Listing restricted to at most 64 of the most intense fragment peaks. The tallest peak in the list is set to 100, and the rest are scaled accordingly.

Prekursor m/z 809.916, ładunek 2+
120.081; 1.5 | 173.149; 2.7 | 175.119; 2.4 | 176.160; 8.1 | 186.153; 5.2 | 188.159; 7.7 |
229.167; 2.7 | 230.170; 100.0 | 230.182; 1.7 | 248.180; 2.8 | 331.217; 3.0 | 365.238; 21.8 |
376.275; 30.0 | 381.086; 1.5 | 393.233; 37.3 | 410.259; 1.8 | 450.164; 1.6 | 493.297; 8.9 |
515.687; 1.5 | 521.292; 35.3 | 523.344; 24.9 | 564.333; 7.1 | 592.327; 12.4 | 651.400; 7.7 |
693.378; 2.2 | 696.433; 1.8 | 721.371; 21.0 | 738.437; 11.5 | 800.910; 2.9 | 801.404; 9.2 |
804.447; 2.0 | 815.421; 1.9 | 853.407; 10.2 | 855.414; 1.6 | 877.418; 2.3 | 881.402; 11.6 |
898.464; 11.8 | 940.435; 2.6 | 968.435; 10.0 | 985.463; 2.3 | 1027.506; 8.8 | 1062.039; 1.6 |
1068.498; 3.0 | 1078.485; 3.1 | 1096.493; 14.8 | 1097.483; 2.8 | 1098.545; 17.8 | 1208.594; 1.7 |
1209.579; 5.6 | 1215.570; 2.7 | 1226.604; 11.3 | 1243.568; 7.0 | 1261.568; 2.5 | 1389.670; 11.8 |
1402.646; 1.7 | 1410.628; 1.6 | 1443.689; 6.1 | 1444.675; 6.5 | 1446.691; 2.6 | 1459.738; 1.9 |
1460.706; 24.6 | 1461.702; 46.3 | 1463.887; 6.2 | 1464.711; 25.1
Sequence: (tmt)-YQAEC(cam)SQFK(tmt) (99%)
Modified residues: a TMT 6/10/11-plex tag on the N-terminus, carbamidomethylation on C5 and a TMT 6/10/11-plex tag on K9
Monoisotopic mass: 1617.8227 Da
Backbone bonds with an ion: 8 of 8
Protein's organism: Homo sapiens
Neutral mass: 1617.817 Da
Peak identities:
376.28 → y1
523.34 → y2
651.40 → y3
738.44 → y4
898.46 → y5
1027.51 → y6
1098.55 → y7
1226.60 → y8
393.23 → b1
521.29 → b2
592.33 → b3
721.37 → b4
881.40 → b5
968.44 → b6
1096.49 → b7
1243.57 → b8
1208.59 → y8-H2O
1209.58 → y8-NH3
1078.49 → b7-H2O
365.24 → a1
493.30 → a2
564.33 → a3
693.38 → a4
853.41 → a5
940.44 → a6
1068.50 → a7
1215.57 → a8
800.91 → prec-H2O(2+)
801.40 → prec-NH3(2+)
120.08 → F immonium
230.17 → cleaved tag

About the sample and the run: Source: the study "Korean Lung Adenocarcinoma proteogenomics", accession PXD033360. Species: Homo sapiens. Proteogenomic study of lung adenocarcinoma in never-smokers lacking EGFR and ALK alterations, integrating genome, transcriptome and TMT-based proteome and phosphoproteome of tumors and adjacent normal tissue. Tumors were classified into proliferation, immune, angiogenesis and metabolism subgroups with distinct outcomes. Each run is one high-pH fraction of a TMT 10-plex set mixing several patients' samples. The digesting enzyme was trypsin. Measured on Q Exactive (HCD).